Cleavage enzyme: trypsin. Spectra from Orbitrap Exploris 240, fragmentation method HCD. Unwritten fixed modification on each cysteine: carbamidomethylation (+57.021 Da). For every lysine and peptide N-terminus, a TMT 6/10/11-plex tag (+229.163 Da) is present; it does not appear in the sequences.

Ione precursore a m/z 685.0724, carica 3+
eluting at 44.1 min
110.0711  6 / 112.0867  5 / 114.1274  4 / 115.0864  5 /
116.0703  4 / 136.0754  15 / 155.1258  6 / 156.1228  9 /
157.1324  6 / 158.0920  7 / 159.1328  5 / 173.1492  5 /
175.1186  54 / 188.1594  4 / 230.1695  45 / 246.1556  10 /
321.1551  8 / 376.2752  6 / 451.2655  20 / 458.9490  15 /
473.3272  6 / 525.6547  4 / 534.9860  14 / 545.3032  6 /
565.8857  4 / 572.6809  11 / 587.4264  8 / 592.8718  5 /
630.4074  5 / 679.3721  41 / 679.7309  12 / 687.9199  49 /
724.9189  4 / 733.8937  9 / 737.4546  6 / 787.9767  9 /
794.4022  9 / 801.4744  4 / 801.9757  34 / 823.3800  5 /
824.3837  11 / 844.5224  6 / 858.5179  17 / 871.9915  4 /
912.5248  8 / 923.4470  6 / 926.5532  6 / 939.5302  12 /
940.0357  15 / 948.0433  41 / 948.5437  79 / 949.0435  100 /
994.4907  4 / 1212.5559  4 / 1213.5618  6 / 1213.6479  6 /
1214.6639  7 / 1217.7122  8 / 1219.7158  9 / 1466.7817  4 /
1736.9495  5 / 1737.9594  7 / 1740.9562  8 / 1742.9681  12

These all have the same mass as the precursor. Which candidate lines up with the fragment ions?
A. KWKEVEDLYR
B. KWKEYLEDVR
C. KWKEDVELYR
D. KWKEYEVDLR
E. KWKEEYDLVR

Best fit: C

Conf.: very strong
Fragment annotation: 175.1186: y1 | 451.2655: y3 | 679.3721: y5 | 794.4022: y6 | 923.4470: y7 | 1466.7817: y9 | 733.8937: y9^2+ | 587.4264: b1 | 565.8857: b3^2+ | 630.4074: b4^2+ | 687.9199: b5^2+ | 737.4546: b6^2+ | 801.9757: b7^2+ | 858.5179: b8^2+ | 158.0920: y1-NH3 | 321.1551: y2-NH3 | 112.0867: R-NH3 immonium | 136.0754: Y immonium | 230.1695: tag ion